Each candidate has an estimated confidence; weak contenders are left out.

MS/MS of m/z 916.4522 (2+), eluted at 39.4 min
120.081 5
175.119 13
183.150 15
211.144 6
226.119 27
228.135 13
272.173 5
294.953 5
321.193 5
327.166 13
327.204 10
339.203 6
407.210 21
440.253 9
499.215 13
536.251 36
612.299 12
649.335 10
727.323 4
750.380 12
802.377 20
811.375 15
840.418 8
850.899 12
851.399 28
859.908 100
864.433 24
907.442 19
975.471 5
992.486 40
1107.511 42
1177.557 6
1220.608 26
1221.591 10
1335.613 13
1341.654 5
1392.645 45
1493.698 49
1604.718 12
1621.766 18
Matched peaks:
175.119	y1 +R
407.210	y3 +TM
536.251	y4 +E
649.335	y5 +I
750.380	y6 +T
864.433	y7 +N
992.486	y8 +Q
1107.511	y9 +D
1220.608	y10 +L
1335.613	y11 +D
1392.645	y12 +G
1493.698	y13 +T
1621.766	y14 +Q
811.375	y14^2
859.908	y15^2 +P
211.144	b2 +LP
339.203	b3 +Q
440.253	b4 +T
612.299	b6 +GD
840.418	b8 +LD
975.471	y8-NH3
1604.718	y14-NH3
802.377	y14-H2O^2
850.899	y15-H2O^2
851.399	y15-NH3^2
321.193	b3-H2O
183.150	a2
907.442	parent-H2O^2
226.119	int(PQ)
327.166	int(PQT)
499.215	int(PQTGD)
Putative peptide: LPQTGDLDQNTIETMR
Posterior probability: 99%
Modifications: none
Molecular formula: C75H126N22O29S
Calculated mass: 1830.8782 Da
Bond coverage: 14 of 15
From protein: 72 kDa type IV collagenase (MMP2, P08253)

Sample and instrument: Biological source: Homo sapiens. Fragmentation: HCD.